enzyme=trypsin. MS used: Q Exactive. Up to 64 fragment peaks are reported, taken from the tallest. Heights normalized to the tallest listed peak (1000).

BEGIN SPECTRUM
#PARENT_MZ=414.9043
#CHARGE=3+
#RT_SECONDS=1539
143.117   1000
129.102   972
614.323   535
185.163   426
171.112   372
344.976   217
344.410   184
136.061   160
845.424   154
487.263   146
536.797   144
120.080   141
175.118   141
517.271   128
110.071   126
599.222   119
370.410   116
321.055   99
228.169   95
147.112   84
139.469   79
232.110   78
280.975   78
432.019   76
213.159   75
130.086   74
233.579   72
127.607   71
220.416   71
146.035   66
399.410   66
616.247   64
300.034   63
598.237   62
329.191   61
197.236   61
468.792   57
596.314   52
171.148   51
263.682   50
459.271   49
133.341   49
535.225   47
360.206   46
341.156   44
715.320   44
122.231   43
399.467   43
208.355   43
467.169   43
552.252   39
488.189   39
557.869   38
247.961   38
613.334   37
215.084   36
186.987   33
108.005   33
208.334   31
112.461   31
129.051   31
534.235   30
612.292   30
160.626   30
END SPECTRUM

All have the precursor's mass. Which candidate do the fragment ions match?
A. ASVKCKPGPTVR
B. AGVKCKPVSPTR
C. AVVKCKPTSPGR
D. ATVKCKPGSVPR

Best fit: C

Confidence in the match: secure, 99%
Peak assignments: [(143.117, "a2"), (614.323, "y6"), (171.112, "b2"), (845.424, "y8"), (487.263, "y9++"), (536.797, "y10++"), (175.118, "y1"), (517.271, "y5"), (329.191, "y3"), (596.314, "y6-H2O"), (459.271, "int(VKCK)"), (360.206, "int(KCK)")]